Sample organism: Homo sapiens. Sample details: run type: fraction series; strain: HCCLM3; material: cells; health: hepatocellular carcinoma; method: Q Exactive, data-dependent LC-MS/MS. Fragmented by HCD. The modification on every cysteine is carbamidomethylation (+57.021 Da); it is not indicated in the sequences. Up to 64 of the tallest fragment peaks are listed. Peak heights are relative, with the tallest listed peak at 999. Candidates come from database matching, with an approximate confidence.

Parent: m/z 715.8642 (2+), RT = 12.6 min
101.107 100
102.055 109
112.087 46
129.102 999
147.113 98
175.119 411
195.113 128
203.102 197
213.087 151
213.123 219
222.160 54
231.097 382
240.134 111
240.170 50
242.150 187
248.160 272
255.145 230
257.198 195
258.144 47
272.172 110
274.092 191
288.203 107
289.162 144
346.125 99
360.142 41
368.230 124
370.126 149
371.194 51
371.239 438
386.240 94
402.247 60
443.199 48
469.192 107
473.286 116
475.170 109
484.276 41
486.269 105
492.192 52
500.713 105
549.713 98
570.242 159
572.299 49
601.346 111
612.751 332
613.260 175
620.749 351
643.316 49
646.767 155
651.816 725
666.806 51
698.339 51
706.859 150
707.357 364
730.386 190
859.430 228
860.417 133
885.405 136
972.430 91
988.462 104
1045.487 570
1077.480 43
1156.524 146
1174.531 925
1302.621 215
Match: KKEGEEEQAINR [almost certain]
Calculated mass: 1429.7161 Da
Matched intensity: 46%
Bonds covered: 11 of 11
Taxon: Homo sapiens
Stretches of unproven order: none
Explained peaks: y1 at 175.119; y2 at 289.162; y3 at 402.247; y4 at 473.286; y5 at 601.346; y6 at 730.386; y7 at 859.430; y8 at 988.462; y9 at 1045.487; y10 at 1174.531; y11 at 1302.621; y11 2+ at 651.816; b2 at 257.198; b3 at 386.240; b5 at 572.299; y10-H2O at 1156.524; y11-NH3 2+ at 643.316; b2-NH3 at 240.170; b3-H2O at 368.230; a1 at 101.107; parent-H2O 2+ at 706.859; parent-NH3 2+ at 707.357; KE-H2O internal at 240.134; KE internal at 258.144; E immonium at 102.055; R-NH3 immonium at 112.087